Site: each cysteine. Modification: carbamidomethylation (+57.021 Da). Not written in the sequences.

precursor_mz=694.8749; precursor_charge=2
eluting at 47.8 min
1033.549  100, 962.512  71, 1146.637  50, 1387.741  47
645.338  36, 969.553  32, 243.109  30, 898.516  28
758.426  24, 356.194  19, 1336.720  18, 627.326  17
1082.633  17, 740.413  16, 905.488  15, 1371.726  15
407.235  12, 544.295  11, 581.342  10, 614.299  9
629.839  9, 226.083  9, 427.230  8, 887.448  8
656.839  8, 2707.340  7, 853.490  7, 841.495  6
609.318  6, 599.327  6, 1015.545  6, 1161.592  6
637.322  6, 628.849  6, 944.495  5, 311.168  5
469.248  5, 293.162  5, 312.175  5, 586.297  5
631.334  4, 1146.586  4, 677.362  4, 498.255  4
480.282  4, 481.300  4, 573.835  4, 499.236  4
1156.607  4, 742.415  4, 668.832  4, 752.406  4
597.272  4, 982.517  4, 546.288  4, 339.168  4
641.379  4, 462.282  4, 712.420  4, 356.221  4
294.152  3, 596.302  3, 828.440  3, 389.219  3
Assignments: b2-NH3 at 226.08, b2 at 243.11, y2 at 294.15, b3-NH3 at 339.17, b3 at 356.19, y3-H2O at 389.22, y3 at 407.24, b4 at 427.23, internal THLM[Oxidation] at 499.24, y4 at 544.30, y5-CH4SO at 581.34, b6-NH3 at 614.30, y5-H2O at 627.33, y11-H2O²⁺ at 628.85, y5 at 645.34, y6-H2O at 740.41, y6 at 758.43, b8-NH3 at 828.44, y7-CH4SO at 841.50, y8-CH4SO at 898.52, y7 at 905.49, y8-H2O at 944.50, y8 at 962.51, y9-CH4SO at 969.55, b9 at 982.52, y9-H2O at 1015.55, y9 at 1033.55, y10-CH4SO at 1082.63, y10 at 1146.64
Assignment: NQIAGFITHLM[Oxidation]K, 0.99
Mods: oxidation on M11
Matched intensity: 70%
Backbone bonds with an ion: 9 of 11
Neutral mass: 1387.735 Da
Residues the ladder does not order: N1-Q2, M11-K12

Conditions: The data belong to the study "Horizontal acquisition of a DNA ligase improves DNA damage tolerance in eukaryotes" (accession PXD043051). Source organism: Adineta vaga. Conditions of this sample: material: whole animal soluble protein extract. Enzyme: trypsin. Which instrument? timsTOF Pro.